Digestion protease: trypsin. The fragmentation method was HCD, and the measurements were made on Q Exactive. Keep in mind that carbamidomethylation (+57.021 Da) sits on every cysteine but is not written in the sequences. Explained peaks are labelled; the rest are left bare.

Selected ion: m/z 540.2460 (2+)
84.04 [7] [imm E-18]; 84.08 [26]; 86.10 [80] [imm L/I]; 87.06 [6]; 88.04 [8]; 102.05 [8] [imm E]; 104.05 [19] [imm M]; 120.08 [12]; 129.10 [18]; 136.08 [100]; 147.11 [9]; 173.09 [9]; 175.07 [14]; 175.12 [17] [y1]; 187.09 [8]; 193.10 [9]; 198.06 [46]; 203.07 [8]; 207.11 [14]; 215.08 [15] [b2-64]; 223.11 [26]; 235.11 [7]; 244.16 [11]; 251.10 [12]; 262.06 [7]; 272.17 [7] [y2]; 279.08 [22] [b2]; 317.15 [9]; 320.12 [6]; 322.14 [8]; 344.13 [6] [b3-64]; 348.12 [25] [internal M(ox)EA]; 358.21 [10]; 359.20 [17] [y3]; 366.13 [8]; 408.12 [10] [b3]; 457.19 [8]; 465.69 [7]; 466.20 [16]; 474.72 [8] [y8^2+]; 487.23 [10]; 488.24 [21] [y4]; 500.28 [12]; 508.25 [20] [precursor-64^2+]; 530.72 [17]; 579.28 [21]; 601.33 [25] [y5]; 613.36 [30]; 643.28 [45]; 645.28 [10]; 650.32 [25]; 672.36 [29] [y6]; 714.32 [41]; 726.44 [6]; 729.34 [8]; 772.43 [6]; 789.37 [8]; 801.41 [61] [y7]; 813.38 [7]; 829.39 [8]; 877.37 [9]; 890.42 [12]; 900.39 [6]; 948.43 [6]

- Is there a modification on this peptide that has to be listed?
  Yes, the peptide is modified: oxidation on M2.

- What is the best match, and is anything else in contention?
  * MM(ox)EAIESPR (0.95)

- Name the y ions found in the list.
  y1, y2, y3, y4, y5, y6, y7 and y8.

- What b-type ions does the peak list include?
  b2 and b3.